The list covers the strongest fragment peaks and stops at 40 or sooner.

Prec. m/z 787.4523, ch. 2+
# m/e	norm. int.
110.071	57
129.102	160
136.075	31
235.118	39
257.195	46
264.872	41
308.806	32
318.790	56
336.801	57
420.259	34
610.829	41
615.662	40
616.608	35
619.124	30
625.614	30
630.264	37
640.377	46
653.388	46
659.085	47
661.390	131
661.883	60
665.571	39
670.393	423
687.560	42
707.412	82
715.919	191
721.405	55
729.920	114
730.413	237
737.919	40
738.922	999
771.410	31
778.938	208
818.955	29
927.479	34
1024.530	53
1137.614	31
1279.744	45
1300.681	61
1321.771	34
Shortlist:
  KKYLYEIARRHP | 0.90
Molecular formula: C73H116N22O17
Calculated monoisotopic mass: 1572.8889 Da
Mass error: +0.7 ppm
Explained intensity: 23%
Measured neutral mass: 1572.890 Da
Assignments: 110.071 (H immonium), 136.075 (Y immonium), 235.118 (y2-H2O), 257.195 (b2), 420.259 (b3), 661.390 (b10++), 721.405 (b11-NH3++), 729.920 (b11++), 778.938 (parent-NH3++), 1024.530 (y8-NH3), 1137.614 (y9-NH3), 1300.681 (y10-NH3), 1321.771 (b10)

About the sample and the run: Organism(s): Homo sapiens. Recorded for this sample: material: tumor tissue; clinical group: clear cell renal cell carcinoma; extract: HLA class II peptides (Tü39 and L243 immunoprecipitation). The spectra come from peptides that were not subjected to protease digestion. Instrument: LTQ Orbitrap, HCD.